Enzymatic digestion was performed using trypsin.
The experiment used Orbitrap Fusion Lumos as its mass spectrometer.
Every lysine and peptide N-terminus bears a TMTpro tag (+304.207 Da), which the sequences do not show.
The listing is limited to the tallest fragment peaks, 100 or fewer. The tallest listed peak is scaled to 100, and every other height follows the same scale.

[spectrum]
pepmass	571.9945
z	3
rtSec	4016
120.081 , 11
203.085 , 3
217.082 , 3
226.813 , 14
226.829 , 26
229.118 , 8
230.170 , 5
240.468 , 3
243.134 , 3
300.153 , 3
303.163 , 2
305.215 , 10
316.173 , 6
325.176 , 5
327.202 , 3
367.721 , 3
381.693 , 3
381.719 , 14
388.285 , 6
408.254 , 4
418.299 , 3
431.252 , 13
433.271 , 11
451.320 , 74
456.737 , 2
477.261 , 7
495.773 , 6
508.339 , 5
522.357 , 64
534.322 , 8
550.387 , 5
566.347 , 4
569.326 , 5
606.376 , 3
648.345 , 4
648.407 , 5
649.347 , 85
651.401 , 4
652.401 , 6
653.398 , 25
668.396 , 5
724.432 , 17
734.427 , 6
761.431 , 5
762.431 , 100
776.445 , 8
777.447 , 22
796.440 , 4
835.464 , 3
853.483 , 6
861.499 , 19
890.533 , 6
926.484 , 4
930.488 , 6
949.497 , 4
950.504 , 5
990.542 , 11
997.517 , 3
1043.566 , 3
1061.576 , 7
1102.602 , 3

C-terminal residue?
K (lysine).

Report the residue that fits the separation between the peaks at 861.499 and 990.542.
Gap 129.043: glutamate (E), residue mass 129.043.

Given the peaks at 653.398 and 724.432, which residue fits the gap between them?
The gap comes to 71.034. The residue that fits is alanine (A), residue mass 71.037.

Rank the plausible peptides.
QTDLVEAMAK 99%

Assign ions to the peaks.
762.431,b4
649.347,b3
451.320,y1
522.357,y2
653.398,y3
861.499,b5
724.432,y4
433.271,b1
990.542,b6
305.215,intact tag
229.118,int. DL
534.322,b2
1061.576,b7
853.483,y5
1043.566,b7-H2O
217.082,int. TD
203.085,int. AM
835.464,y5-H2O
327.202,y3^2
300.153,int. VEA

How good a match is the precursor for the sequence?
Compared with the calculated m/z (571.9949), the error amounts to -0.7 ppm.

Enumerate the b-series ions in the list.
b1, b2, b3, b4, b5, b6 and b7.

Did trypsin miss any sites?
No missed sites.